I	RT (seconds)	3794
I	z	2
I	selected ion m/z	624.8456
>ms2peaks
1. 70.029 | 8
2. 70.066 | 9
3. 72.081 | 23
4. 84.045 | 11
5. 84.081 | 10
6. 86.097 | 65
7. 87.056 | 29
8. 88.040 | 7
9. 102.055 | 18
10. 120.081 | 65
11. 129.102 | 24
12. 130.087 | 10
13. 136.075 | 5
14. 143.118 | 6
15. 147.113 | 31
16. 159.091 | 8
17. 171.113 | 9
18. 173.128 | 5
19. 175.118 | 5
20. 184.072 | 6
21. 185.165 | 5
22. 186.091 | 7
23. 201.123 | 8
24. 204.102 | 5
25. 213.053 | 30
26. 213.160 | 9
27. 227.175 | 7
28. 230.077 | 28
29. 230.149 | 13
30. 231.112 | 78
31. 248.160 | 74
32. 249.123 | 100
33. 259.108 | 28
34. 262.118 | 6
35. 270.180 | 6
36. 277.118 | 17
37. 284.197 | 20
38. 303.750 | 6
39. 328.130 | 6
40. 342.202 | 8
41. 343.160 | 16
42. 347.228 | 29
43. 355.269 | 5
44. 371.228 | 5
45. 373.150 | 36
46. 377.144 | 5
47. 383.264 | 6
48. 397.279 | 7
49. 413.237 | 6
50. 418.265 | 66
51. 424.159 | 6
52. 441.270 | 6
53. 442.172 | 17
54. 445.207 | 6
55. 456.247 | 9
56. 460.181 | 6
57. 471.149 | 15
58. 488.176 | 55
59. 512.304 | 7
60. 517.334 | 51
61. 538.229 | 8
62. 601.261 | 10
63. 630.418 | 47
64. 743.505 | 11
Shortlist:
- EFNDLLVAVTK: near certain, 99%
Chemical formula: C57H93N13O18
Explained intensity: 80%
Backbone bonds with an ion: 8 of 10
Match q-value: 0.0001
Protein: Elongation factor Ts (tsf, A0A3F3GZQ5)
Taxon: Fructobacillus tropaeoli
Measured neutral mass: 1247.677 Da
Stretches of unproven order: E1-F2, N3-D4
Fragment ions:
72.081: Imm-V
84.045: Imm-E-H2O
84.081: Imm-K-NH3
86.097: Imm-L/I
87.056: Imm-N
88.040: Imm-D
102.055: a1
120.081: Imm-F
129.102: y1-H2O
130.087: y1-NH3
143.118: int(VA-CO)
147.113: y1
171.113: int(VA)
173.128: int(VT-CO)
185.165: int(LV-CO)
201.123: int(VT)
213.160: int(LV)
227.175: int(LL)
230.077: int(ND)
230.149: y2-H2O
248.160: y2
249.123: a2
259.108: b2-H2O
262.118: int(FN)
270.180: int(VAV)
277.118: b2
284.197: int(LVA)
342.202: int(DLL)
343.160: int(NDL)
347.228: y3
371.228: int(VAVT)
373.150: b3-H2O
377.144: int(FND)
383.264: int(LVAV)
397.279: int(LLVA)
418.265: y4
441.270: int(DLLV)
456.247: int(NDLL)
488.176: b4-H2O
517.334: y5
601.261: b5-H2O
630.418: y6
743.505: y7

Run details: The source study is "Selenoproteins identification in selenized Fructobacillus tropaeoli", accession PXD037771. The analysed material came from Fructobacillus tropaeoli. Sample conditions: strain: CRL 2034; material: cell-free extract; medium: MRSf; time: 24 h growth; extract: size-exclusion chromatography selenium peak fraction, trypsin digest. Proteins were digested with trypsin. The instrument was Q Exactive HF, and the fragmentation method was HCD.